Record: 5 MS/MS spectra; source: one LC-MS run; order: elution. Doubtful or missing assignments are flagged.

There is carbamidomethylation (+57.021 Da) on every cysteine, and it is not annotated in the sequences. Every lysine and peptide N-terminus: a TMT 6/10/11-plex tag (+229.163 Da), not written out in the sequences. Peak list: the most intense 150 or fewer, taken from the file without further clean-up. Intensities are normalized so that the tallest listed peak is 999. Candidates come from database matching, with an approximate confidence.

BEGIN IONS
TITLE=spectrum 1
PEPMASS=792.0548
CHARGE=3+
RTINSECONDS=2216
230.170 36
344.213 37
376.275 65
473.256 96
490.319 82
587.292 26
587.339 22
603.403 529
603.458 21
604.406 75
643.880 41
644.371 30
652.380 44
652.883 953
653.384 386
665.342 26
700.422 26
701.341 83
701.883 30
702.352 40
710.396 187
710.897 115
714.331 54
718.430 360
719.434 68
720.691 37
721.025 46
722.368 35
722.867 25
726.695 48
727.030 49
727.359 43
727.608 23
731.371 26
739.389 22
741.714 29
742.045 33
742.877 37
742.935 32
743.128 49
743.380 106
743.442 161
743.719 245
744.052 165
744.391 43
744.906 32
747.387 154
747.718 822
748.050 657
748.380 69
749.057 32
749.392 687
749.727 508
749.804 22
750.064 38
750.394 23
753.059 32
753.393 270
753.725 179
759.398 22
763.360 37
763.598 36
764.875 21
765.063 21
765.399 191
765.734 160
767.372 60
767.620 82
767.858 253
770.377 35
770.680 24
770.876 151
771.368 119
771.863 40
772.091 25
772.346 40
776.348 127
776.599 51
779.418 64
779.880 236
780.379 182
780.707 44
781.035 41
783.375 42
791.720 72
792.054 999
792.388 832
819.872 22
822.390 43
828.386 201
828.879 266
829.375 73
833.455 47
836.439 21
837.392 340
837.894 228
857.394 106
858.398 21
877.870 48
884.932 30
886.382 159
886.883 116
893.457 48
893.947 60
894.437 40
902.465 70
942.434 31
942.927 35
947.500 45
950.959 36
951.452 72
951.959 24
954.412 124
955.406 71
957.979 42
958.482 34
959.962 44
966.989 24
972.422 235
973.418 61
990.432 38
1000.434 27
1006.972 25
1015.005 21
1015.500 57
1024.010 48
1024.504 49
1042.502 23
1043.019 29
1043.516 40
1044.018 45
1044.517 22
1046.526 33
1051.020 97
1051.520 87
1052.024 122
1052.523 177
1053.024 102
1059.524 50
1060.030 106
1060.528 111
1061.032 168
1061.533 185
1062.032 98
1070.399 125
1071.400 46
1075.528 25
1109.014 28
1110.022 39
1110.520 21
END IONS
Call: NENNSS(ph)DKNDDINK, possible, 60%; alternatively NENNS(ph)SDKNDDINK, possible, 40%
Localization is not certain.
Protein match: Uncharacterized protein (PF3D7_1007400, Q8IJW8)
Fragment matches (top candidate):
376.275 y1
490.319 y2
603.403 y3
718.430 y4
833.455 y5
947.500 y6
652.883 y7++
710.396 y8++
894.437 y11++
951.452 y12++
344.213 b1
473.256 b2
701.341 b4
1070.399 b7
714.331 b8++
886.382 b11++
700.422 y4-H2O
643.880 y7-H2O++
644.371 y7-NH3++
701.883 y8-NH3++
744.906 y9-H3PO4++
902.465 y12-H3PO4++
966.989 y13-H3PO4++
1006.972 y13-H2O++
857.394 b6-H3PO4
972.422 b7-H3PO4
665.342 b8-H3PO4++
722.368 b9-H3PO4++
779.880 b10-H3PO4++
837.392 b11-H3PO4++
877.870 b11-NH3++
950.959 b13-H3PO4++
759.398 p-H3PO4+++
792.054 p+++
587.339 DKN internal
230.170 cleaved tag
604.406 y3 iso1
653.384 y7++ iso1
710.897 y8++ iso1
719.434 y4 iso1
722.867 b9-H3PO4++ iso1
780.379 b10-H3PO4++ iso1
792.388 p+++ iso1
837.894 b11-H3PO4++ iso1
858.398 b6-H3PO4 iso1
886.883 b11++ iso1
951.959 y12++ iso1
973.418 b7-H3PO4 iso1
1071.400 b7 iso1

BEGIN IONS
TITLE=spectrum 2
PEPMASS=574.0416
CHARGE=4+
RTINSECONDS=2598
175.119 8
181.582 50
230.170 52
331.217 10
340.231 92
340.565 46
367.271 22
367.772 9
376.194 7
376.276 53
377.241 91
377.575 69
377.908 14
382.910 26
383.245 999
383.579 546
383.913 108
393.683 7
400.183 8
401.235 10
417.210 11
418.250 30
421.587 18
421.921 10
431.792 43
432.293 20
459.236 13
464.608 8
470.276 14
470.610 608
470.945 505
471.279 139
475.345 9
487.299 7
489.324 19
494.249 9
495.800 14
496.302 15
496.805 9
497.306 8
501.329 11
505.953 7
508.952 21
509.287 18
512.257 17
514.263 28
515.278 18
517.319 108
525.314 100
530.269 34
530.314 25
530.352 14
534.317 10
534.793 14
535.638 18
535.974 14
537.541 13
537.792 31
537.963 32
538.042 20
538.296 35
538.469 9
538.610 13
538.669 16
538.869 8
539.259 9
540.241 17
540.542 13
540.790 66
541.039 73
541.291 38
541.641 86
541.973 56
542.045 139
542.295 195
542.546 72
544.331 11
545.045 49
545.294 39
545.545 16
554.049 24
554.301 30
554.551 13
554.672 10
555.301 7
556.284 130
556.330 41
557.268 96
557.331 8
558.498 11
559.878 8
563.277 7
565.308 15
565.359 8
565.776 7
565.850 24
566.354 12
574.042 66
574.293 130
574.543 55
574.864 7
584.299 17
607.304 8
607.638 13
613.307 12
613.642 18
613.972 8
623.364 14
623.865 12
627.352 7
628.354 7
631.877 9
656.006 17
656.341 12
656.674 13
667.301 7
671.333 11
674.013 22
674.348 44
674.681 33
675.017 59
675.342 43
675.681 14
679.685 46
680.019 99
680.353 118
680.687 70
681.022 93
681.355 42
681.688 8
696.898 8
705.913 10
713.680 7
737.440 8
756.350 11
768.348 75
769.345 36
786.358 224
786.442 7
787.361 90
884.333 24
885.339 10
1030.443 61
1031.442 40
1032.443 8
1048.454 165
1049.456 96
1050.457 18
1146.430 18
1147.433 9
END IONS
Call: GNNS(ph)SDFDEREKK, likely, 65%; alternatively GNNSS(ph)DFDEREKK, unlikely, 35%
Localization is not certain.
Protein match: Proteasome activator 28 subunit beta, putative (PF3D7_0907700, Q8I374)
Fragment matches (top candidate):
376.276 y1
367.271 y2++
431.792 y3++
340.231 y4+++
383.245 y5+++
631.877 y6++
421.587 y6+++
470.610 y7+++
508.952 y8+++
537.963 y9+++
401.235 b2
515.278 b3
884.333 b6
1146.430 b8
501.329 y4-NH3++
565.359 y5-H2O++
565.850 y5-NH3++
623.364 y6-NH3++
696.898 y7-NH3++
584.299 b4-H3PO4
671.333 b5-H3PO4
786.358 b6-H3PO4
1048.454 b8-H3PO4
667.301 b10-H3PO4++
574.042 p++++
230.170 cleaved tag
340.565 y4+++ iso1
367.772 y2++ iso1
383.579 y5+++ iso1
383.913 y5+++ iso2
421.921 y6+++ iso1
432.293 y3++ iso1
470.945 y7+++ iso1
471.279 y7+++ iso2
509.287 y8+++ iso1
538.296 y9+++ iso1
566.354 y5-NH3++ iso1
574.293 p++++ iso1
574.543 p++++ iso2
623.865 y6-NH3++ iso1
787.361 b6-H3PO4 iso1
885.339 b6 iso1
1049.456 b8-H3PO4 iso1
1050.457 b8-H3PO4 iso2
1147.433 b8 iso1

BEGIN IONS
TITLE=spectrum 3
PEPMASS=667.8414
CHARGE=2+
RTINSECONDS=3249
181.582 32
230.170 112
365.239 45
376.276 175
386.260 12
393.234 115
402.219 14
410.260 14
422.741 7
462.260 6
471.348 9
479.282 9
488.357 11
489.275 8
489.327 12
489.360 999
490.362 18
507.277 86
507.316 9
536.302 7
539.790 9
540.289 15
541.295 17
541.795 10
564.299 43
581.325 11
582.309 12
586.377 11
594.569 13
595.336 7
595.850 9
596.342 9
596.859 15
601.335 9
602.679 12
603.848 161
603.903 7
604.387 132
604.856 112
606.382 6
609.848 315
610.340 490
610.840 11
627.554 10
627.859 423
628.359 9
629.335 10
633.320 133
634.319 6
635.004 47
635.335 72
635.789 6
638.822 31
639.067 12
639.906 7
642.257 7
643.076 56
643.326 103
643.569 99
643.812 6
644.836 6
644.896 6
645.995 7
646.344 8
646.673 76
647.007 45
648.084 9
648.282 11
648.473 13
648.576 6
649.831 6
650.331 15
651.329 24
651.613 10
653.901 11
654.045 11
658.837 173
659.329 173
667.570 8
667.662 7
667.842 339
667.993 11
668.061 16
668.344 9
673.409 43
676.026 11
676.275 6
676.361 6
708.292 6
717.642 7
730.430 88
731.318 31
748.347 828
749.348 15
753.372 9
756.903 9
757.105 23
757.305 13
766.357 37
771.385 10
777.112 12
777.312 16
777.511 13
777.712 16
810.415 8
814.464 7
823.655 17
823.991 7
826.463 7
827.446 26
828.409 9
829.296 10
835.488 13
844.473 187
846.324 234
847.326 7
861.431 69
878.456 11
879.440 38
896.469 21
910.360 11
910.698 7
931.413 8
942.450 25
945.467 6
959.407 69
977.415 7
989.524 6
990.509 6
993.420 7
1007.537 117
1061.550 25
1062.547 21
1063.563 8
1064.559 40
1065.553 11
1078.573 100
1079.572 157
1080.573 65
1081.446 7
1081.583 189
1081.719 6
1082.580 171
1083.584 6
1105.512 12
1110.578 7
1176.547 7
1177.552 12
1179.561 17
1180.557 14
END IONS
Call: YNGS(ph)DIK, confident, 99%
Mass error: -0.2 ppm | Matched intensity: 51% | Protein match: Clathrin light chain (PF3D7_1435500, Q8ILA9)
Fragment matches:
376.276 y1
489.360 y2
604.387 y3
771.385 y4
828.409 y5
942.450 y6
393.234 b1
507.277 b2
564.299 b3
846.324 b5
959.407 b6
471.348 y2-H2O
586.377 y3-H2O
673.409 y4-H3PO4
753.372 y4-H2O
730.430 y5-H3PO4
844.473 y6-H3PO4
422.741 y6-H3PO4++
633.320 b4-H3PO4
748.347 b5-H3PO4
829.296 b5-NH3
861.431 b6-H3PO4
365.239 a1
479.282 a2
536.302 a3
931.413 a6
658.837 p-H2O++
659.329 p-NH3++
667.842 p++
230.170 cleaved tag
490.362 y2 iso1
634.319 b4-H3PO4 iso1
668.344 p++ iso1
749.348 b5-H3PO4 iso1
847.326 b5 iso1

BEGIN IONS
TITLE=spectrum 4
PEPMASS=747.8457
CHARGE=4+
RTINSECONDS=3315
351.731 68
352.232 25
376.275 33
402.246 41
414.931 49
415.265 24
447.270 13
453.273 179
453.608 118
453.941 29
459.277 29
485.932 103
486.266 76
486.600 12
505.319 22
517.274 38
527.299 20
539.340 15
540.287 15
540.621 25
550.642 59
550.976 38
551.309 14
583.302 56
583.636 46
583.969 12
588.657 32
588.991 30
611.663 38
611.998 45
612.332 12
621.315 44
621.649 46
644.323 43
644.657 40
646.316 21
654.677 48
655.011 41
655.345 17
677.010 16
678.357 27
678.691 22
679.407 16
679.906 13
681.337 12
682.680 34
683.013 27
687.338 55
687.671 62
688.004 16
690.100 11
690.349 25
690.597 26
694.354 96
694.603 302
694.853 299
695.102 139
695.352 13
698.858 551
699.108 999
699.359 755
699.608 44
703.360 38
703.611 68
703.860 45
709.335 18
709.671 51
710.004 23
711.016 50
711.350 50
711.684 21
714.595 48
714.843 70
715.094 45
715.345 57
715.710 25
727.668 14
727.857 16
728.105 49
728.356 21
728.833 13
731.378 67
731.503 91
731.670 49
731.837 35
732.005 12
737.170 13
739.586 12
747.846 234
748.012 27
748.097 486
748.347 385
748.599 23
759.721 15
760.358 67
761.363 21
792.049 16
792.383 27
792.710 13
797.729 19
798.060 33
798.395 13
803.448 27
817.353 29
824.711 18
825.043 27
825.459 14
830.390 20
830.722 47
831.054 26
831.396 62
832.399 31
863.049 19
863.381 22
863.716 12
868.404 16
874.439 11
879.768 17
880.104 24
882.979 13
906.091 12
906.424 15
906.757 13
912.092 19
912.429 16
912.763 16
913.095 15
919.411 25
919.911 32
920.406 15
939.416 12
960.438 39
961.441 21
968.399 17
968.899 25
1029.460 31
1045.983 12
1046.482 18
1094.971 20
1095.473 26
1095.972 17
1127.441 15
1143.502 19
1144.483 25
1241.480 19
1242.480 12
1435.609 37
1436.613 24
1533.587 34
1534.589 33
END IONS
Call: KDNKS(ph)DYENS(ph)EANEDNIR, probable, 90%
Mass error: +0.6 ppm | Matched intensity: 28% | Protein match: DNA-directed RNA polymerases I, II, and III subunit RPABC2, putative (PF3D7_0303300, O77315)
Fragment matches:
402.246 y3
517.274 y4
646.316 y5
760.358 y6
831.396 y7
960.438 y8
1127.441 y9
1241.480 y10
1533.587 y12
351.731 b2++
485.932 b6+++
540.287 b7+++
583.302 b8+++
621.315 b9+++
824.711 b14+++
863.049 b15+++
1029.460 y9-H3PO4
1143.502 y10-H3PO4
1435.609 y12-H3PO4
1094.971 y16-H3PO4++
679.407 b6-H3PO4++
825.459 b8-H3PO4++
747.846 p++++
352.232 b2++ iso1
486.266 b6+++ iso1
486.600 b6+++ iso2
540.621 b7+++ iso1
583.636 b8+++ iso1
583.969 b8+++ iso2
621.649 b9+++ iso1
679.906 b6-H3PO4++ iso1
748.097 p++++ iso1
748.347 p++++ iso2
748.599 p++++ iso3
761.363 y6 iso1
825.043 b14+++ iso1
832.399 y7 iso1
863.381 b15+++ iso1
863.716 b15+++ iso2
961.441 y8 iso1
1095.473 y16-H3PO4++ iso1
1095.972 y16-H3PO4++ iso2
1242.480 y10 iso1
1436.613 y12-H3PO4 iso1
1534.589 y12 iso1

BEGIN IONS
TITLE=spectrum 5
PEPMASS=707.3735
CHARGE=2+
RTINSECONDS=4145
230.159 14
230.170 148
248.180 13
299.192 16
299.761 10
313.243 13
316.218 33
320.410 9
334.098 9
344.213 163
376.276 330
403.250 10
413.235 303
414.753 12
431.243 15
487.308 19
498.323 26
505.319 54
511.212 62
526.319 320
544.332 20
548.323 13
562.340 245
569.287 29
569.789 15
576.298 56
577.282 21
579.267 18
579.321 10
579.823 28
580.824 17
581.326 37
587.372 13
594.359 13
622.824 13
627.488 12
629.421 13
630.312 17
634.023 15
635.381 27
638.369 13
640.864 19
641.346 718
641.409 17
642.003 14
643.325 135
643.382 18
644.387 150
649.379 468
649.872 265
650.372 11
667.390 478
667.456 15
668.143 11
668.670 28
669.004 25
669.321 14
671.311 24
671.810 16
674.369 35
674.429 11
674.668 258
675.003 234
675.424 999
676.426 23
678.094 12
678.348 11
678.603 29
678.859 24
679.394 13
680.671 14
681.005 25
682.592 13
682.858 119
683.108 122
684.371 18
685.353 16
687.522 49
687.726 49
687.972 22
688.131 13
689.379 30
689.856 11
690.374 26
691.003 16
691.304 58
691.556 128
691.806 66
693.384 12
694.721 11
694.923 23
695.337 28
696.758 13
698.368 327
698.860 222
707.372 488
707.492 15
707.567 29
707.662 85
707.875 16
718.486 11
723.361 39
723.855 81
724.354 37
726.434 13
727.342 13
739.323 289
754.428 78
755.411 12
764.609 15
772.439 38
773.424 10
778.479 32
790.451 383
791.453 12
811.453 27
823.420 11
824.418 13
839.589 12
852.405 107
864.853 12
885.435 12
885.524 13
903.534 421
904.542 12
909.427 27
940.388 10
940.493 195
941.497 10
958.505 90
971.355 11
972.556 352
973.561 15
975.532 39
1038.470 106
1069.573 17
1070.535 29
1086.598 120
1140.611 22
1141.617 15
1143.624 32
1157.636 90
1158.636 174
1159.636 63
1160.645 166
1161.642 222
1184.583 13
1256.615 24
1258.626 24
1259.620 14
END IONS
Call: NS(ph)IDLGEK, confident, 99%
Mass error: +0.5 ppm | Matched intensity: 55% | Protein match: ubiquitinyl hydrolase 1 (PF3D7_1408700, Q8IM09)
Fragment matches:
376.276 y1
505.319 y2
562.340 y3
675.424 y4
790.451 y5
903.534 y6
1070.535 y7
344.213 b1
511.212 b2
739.323 b4
852.405 b5
909.427 b6
1038.470 b7
487.308 y2-H2O
544.332 y3-H2O
772.439 y5-H2O
773.424 y5-NH3
885.524 y6-H2O
972.556 y7-H3PO4
413.235 b2-H3PO4
526.319 b3-H3PO4
641.346 b4-H3PO4
754.428 b5-H3PO4
811.453 b6-H3PO4
940.493 b7-H3PO4
316.218 a1
698.368 p-H2O++
698.860 p-NH3++
707.372 p++
230.170 cleaved tag
676.426 y4 iso1
791.453 y5 iso1
904.542 y6 iso1
941.497 b7-H3PO4 iso1
973.561 y7-H3PO4 iso1

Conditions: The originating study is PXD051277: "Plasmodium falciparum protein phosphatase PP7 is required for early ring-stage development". Material from Plasmodium falciparum 3D7 was analysed. Experimental condition: strain: 3D7 DiCre PP7-HA:loxP; material: schizonts (saponin-lysed parasite pellet); medium: RPMI 1640 with Albumax II in human erythrocytes; extract: SMOAC phosphopeptide enrichment, basic reversed-phase fractionation; tmt channels: vehicle (DMSO) vs rapamycin-induced PP7 disruption, 5 each; fraction: fraction 4. Digest: trypsin. Precursors were fragmented using CID; instrument: Orbitrap Eclipse.